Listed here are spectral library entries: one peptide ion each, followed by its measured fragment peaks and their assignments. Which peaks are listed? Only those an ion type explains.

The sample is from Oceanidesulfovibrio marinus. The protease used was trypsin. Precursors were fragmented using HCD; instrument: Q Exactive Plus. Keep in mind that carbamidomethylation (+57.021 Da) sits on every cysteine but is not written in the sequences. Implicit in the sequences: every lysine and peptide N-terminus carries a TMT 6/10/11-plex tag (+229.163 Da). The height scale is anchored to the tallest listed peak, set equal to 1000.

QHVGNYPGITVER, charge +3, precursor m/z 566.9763
110.071/57 <Imm-H>
136.076/296 <Imm-Y>
155.081/148 <int. PG>
175.119/354 <y1>
230.170/107 <intact tag>
248.147/271 <b2^2>
271.140/66 <int. VGN>
297.681/171 <b3^2>
326.192/276 <b4^2>
358.228/160 <b1>
369.215/298 <int. PGIT>
383.213/908 <b5^2>
386.221/313 <y7^2>
403.230/52 <y3>
464.745/226 <b6^2>
467.293/70 <a2>
495.287/649 <b2>
504.277/229 <y4>
594.356/136 <b3>
617.360/86 <y5>
651.376/49 <b4>
674.382/373 <y6>
765.419/186 <b5>
771.435/1000 <y7>
900.490/70 <a6>
928.486/86 <b6>
934.500/55 <y8>
1105.562/90 <y10>
Certainty: 99%

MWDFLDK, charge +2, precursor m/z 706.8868
120.081/305 <Imm-F>
159.091/77 <Imm-W>
230.170/601 <intact tag>
333.215/85 <a1>
361.210/229 <b1>
376.275/1000 <y1>
491.302/99 <y2>
547.289/64 <b2>
604.385/50 <y3>
662.316/282 <b3>
697.881/45 <precursor-H2O^2>
751.461/178 <y4>
809.385/57 <b4>
866.481/77 <y5>
1037.496/141 <b6>
1052.561/101 <y6>
Certainty: 99%